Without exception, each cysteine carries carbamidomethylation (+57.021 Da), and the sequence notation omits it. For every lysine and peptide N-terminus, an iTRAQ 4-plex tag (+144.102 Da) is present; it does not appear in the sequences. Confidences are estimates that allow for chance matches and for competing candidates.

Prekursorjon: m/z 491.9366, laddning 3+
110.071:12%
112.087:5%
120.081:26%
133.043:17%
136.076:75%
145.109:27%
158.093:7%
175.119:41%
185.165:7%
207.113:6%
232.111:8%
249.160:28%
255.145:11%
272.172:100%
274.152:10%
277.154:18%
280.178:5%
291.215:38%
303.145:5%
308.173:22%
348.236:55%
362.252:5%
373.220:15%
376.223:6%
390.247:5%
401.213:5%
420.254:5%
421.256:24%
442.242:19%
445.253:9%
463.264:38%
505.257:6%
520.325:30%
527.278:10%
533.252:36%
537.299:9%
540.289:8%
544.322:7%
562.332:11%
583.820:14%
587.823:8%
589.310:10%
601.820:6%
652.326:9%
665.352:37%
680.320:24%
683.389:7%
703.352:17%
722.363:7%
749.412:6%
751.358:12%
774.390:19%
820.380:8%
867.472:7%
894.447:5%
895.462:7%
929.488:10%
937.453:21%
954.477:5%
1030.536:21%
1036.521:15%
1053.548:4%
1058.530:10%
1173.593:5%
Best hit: YIVYAYREPR
Confidence in the match: very high, 99%
Modifications: only the fixed ones
Molecular formula: C67[13C]3H104N17[15N]O17
Monoisotopic mass: 1472.7898 Da
Precursor mass error: -1.2 ppm
Explained intensity: 46%
Backbone bonds with an ion: 7 of 9
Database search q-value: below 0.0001
Organism: Mus musculus
Order not shown by the fragments: A5-R7
Interpreted peaks:
175.119 y1
272.172 y2
401.213 y3
954.477 y7
1053.548 y8
527.278 y8++
583.820 y9++
308.173 b1
421.256 b2
520.325 b3
683.389 b4
537.299 b7++
601.820 b8++
158.093 y1-NH3
255.145 y2-NH3
540.289 y4-NH3
703.352 y5-NH3
774.390 y6-NH3
937.453 y7-NH3
1036.521 y8-NH3
280.178 a1
376.223 int IVY
112.087 Imm-R-NH3
136.076 Imm-Y
145.109 tag ion

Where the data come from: The sample was obtained from Mus musculus. Conditions of this sample: material: sperm; itraq mix: Cmtm4 knockout and wild type. The digesting enzyme was trypsin. The instrument used was Q Exactive.